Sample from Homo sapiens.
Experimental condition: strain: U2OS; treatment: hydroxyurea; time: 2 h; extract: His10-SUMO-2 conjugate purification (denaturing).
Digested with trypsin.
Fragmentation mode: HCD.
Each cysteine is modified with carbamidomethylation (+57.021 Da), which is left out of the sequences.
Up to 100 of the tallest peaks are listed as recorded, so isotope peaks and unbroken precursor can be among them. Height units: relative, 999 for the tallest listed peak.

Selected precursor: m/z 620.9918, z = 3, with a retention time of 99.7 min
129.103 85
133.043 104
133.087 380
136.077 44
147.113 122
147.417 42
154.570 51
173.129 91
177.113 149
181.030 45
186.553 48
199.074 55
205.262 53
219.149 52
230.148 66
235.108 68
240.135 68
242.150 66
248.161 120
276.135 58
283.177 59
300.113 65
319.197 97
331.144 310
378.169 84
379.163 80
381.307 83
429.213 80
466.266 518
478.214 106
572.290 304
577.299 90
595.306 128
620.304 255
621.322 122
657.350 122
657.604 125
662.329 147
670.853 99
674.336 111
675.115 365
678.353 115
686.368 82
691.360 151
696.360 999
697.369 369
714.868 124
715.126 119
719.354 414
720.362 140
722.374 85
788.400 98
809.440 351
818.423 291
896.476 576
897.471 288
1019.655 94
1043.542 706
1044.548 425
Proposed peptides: {"LGCLQFVFSITEFATK": "99%"}
Chemical formula: C87H133N19O24S
Calculated mass: 1859.9492 Da
Taxon: Homo sapiens
Precursor neutral mass: 1859.954 Da
Residues whose order the peaks leave open: L1-C3, L4-Q5
Ion assignments: 129.103 y1-H2O | 133.043 Imm-C(cam) | 147.113 y1 | 230.148 y2-H2O | 235.108 internal FS | 242.150 internal LQ | 248.161 y2 | 276.135 internal QF | 319.197 y3 | 331.144 b3 | 378.169 internal TEF | 466.266 y4 | 572.290 b5 | 577.299 y5-H2O | 595.306 y5 | 678.353 y6-H2O | 691.360 a6 | 696.360 y6 | 697.369 y6 13C | 719.354 b6 | 720.362 b6 13C | 809.440 y7 | 818.423 b7 | 896.476 y8 | 897.471 y8 13C | 1043.542 y9 | 1044.548 y9 13C